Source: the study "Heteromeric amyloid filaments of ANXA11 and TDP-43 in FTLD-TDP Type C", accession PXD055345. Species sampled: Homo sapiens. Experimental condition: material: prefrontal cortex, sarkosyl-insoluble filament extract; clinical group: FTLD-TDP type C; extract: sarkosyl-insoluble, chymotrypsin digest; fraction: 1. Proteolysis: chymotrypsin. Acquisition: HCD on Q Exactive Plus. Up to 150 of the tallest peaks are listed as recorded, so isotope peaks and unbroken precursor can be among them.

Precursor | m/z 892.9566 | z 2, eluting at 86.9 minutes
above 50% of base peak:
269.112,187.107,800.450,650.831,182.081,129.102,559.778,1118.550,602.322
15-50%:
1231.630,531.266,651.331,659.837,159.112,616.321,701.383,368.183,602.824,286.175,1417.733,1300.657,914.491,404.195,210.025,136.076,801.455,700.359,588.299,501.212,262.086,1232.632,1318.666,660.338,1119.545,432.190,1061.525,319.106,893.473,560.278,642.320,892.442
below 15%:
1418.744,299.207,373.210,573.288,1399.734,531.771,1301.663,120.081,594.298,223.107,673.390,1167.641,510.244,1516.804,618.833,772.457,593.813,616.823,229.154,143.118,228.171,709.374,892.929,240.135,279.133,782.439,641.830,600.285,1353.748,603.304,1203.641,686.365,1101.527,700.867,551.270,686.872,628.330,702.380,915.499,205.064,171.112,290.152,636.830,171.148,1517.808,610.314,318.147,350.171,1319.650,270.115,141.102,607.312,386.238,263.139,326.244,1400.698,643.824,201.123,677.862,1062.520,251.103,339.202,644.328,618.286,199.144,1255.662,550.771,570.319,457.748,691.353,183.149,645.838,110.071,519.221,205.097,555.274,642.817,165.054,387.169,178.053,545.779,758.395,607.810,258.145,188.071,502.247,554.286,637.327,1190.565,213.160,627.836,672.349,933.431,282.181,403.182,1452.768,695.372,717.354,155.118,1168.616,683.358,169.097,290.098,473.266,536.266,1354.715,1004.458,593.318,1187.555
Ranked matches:
1. KVASSDLVNM(+15.99)GISVVSY	99%
Molecular formula: C77H129N19O27S
Mass error: -2.2 ppm
Explained intensity: 68%
Bonds covered: 15 of 16
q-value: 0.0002
Source protein: Flotillin-1 (FLOT1, O75955)
Protein's organism: Homo sapiens
Precursor neutral mass: 1783.899 Da
Stretches of unproven order: K1-V2
Peak identities:
| m/z | ion |
|---|---|
| 136.076 | imm Y |
| 143.118 | internal VA-CO |
| 159.112 | internal SV-CO |
| 169.097 | internal SV-H2O |
| 171.112 | internal VA |
| 171.148 | internal VV-CO |
| 182.081 | y1 |
| 187.107 | internal SV |
| 199.144 | internal VV |
| 201.123 | internal IS |
| 205.064 | internal M(+15.99)G |
| 213.160 | internal LV |
| 228.171 | b2 |
| 240.135 | internal VAS-H2O |
| 251.103 | y2-H2O |
| 258.145 | internal VAS |
| 262.086 | internal NM(+15.99) |
| 269.112 | y2 |
| 270.115 | y2 iso1 |
| 282.181 | b3-NH3 |
| 286.175 | internal SVV |
| 290.098 | internal SSD |
| 299.207 | b3 |
| 318.147 | internal M(+15.99)GI |
| 319.106 | internal NM(+15.99)G |
| 350.171 | y3-H2O |
| 368.183 | y3 |
| 373.210 | internal SVVS |
| 386.238 | b4 |
| 403.182 | internal SSDL |
| 432.190 | internal NM(+15.99)GI |
| 457.748 | b9++ |
| 473.266 | b5 |
| 531.266 | b10++ |
| 531.771 | b10++ iso1 |
| 536.266 | y5-H2O |
| 550.771 | b11-H2O++ |
| 551.270 | b11-NH3++ |
| 554.286 | y5 |
| 559.778 | b11++ |
| 560.278 | b11++ iso1 |
| 588.299 | b6 |
| 607.312 | b12-H2O++ |
| 607.810 | b12-H2O++ iso1 |
| 616.321 | b12++ |
| 616.823 | b12++ iso1 |
| 650.831 | b13-H2O++ |
| 651.331 | b13-H2O++ iso1 |
| 659.837 | b13++ |
| 660.338 | b13++ iso1 |
| 673.390 | a7 |
| 700.359 | b14-H2O++ |
| 701.383 | b7 |
| 702.380 | b7 iso1 |
| 709.374 | b14++ |
| 772.457 | a8 |
| 782.439 | b8-H2O |
| 800.450 | b8 |
| 801.455 | b8 iso1 |
| 914.491 | b9 |
| 915.499 | b9 iso1 |
| 1061.525 | b10 |
| 1062.520 | b10 iso1 |
| 1101.527 | b11-NH3 |
| 1118.550 | b11 |
| 1119.545 | b11 iso1 |
| 1167.641 | b12-CH4SO |
| 1203.641 | a12 |
| 1231.630 | b12 |
| 1232.632 | b12 iso1 |
| 1300.657 | b13-H2O |
| 1301.663 | b13-H2O iso1 |
| 1318.666 | b13 |
| 1399.734 | b14-H2O |
| 1400.698 | b14-NH3 |
| 1417.733 | b14 |
| 1418.744 | b14 iso1 |
| 1516.804 | b15 |
| 1517.808 | b15 iso1 |